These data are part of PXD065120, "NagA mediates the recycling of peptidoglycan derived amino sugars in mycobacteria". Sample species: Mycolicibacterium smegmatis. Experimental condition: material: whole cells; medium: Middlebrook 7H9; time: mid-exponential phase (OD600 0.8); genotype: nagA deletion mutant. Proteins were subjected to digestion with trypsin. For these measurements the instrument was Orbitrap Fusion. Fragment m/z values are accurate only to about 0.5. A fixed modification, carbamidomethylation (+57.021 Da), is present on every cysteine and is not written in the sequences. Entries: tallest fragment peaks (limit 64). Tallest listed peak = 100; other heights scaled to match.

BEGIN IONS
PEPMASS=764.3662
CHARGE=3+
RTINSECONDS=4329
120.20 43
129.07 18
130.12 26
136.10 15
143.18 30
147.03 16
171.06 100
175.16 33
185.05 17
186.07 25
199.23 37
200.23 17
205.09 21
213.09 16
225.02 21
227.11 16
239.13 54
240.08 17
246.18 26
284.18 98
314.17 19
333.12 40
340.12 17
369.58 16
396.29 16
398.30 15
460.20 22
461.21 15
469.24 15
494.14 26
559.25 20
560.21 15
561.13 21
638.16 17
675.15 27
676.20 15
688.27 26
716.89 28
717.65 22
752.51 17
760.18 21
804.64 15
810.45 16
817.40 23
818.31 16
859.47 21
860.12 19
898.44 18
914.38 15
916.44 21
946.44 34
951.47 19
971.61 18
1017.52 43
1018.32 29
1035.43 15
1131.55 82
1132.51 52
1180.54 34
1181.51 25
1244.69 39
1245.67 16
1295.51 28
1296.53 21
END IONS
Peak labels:
175.16  y1 +R
246.18  y2 +A
561.13  y4 +WE
951.47  y7 +YLN
1180.54  y10 +GGD
1295.51  y11 +D
716.89  y12++ +H
760.18  y13++ +S
916.44  y16++ +IVV
205.09  b2 +FG
333.12  b3 +Q
752.51  b14++
859.47  b8 or y15++
120.20  immonium F
136.10  immonium Y
1181.51  y10 iso1
1296.53  y11 iso1
Assignment: FGQQIVVSHDGGDYLNWEAR - confident, 99%
Modified residues: none
Molecular formula: C102H147N29O32
Monoisotopic mass: 2290.0767 Da
Cleavages seen: 12 of 19
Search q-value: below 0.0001
From protein: Peroxynitrite isomerase 2 (MSMEG_5792, A0R4D2)
Organism: Mycolicibacterium smegmatis